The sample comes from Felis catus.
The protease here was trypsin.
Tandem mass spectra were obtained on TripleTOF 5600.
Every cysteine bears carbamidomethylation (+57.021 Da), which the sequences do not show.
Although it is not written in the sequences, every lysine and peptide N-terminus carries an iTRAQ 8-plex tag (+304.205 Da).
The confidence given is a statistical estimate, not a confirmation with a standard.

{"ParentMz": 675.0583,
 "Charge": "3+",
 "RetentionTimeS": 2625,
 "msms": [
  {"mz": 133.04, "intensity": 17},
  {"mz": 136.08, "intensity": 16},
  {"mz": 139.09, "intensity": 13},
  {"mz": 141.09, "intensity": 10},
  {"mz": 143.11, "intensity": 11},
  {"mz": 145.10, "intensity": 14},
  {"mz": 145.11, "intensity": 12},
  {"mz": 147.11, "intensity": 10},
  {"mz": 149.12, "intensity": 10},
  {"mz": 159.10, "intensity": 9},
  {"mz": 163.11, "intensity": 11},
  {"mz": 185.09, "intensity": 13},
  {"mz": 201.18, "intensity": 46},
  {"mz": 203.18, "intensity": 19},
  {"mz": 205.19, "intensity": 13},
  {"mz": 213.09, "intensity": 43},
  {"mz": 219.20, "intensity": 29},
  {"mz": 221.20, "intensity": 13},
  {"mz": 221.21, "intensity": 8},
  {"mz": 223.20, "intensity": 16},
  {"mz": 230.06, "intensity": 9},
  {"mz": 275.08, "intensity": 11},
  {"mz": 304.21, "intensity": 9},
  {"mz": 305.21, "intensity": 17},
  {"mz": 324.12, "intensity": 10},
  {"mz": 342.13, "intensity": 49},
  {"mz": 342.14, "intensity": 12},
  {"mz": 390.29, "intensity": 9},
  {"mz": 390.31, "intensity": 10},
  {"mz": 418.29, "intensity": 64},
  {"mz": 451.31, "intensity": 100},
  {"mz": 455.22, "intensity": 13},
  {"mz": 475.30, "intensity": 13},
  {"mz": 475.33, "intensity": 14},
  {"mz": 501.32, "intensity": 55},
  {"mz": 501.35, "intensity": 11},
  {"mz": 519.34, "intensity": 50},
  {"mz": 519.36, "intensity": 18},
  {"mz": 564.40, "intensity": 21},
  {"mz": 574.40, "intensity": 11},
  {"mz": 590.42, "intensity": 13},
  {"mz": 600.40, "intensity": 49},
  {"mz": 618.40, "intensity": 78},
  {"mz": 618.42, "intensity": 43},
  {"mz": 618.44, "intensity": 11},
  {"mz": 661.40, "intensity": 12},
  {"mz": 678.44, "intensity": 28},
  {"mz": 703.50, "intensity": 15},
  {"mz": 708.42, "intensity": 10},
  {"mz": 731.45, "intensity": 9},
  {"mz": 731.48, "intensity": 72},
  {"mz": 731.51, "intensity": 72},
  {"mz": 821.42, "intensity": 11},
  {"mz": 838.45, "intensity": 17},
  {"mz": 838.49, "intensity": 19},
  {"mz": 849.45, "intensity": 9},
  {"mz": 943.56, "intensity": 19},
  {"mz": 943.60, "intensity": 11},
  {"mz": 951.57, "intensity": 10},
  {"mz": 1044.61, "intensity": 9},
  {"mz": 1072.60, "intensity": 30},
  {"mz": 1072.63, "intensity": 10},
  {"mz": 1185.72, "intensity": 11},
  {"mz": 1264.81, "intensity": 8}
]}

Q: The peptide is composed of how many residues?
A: Peptide length = 12 residues.

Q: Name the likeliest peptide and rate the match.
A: LTVLPDELCNLK
Confidence: firm

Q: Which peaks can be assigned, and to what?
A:
451.31  y1+
731.51  b4+
418.29  b1+
519.34  b2+
600.40  b3-H2O+
618.42  b3+
678.44  y3+
564.40  y2+
838.49  y4+
133.04  immonium C(cam)
590.42  a3+
1185.72  b8+
1072.63  b7+
951.57  y5+
390.31  a1+

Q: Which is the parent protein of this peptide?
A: Leucine rich repeat containing 57 (LRRC57, A0ABI7XS16), residues 74 to 85.